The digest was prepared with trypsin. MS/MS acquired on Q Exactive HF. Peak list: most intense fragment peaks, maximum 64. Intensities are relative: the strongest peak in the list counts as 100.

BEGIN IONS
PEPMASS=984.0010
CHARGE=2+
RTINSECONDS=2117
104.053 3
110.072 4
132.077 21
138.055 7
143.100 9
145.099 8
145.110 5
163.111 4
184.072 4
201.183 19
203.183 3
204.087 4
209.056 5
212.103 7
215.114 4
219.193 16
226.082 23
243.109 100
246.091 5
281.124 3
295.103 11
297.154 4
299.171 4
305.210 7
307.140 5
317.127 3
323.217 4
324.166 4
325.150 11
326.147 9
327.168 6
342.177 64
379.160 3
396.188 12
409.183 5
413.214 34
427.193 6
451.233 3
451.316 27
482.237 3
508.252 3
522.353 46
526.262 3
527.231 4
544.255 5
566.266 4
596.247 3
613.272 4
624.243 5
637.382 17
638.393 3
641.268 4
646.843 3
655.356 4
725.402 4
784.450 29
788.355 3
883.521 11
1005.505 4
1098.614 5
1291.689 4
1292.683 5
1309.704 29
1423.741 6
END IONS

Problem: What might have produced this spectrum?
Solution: NQVAMNPNNTVFDAK[iTRAQ8plex] (confidence 0.99)

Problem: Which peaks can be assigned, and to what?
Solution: 104.053 (imm M), 212.103 (internal NP), 215.114 (a2), 226.082 (b2-17), 243.109 (b2), 246.091 (internal MN), 299.171 (internal QVA), 305.210 (tag ion), 317.127 (internal AMN), 324.166 (b3-18), 325.150 (b3-17), 326.147 (internal NPN), 342.177 (b3), 396.188 (b4-17), 413.214 (b4), 427.193 (internal PNNT), 451.316 (y1), 522.353 (y2), 526.262 (internal PNNTV), 527.231 (b5-17), 544.255 (b5), 637.382 (y3), 641.268 (b6-17), 646.843 (y9-17^2+), 655.356 (y9^2+), 784.450 (y4), 883.521 (y5), 1098.614 (y7), 1291.689 (y9-18), 1292.683 (y9-17), 1309.704 (y9), 1423.741 (y10)

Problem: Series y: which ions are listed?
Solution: y1, y2, y3, y4, y5, y7, y9 and y10.

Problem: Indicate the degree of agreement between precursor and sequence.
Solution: The m/z calculates to 984.0015, so the error is -0.5 ppm.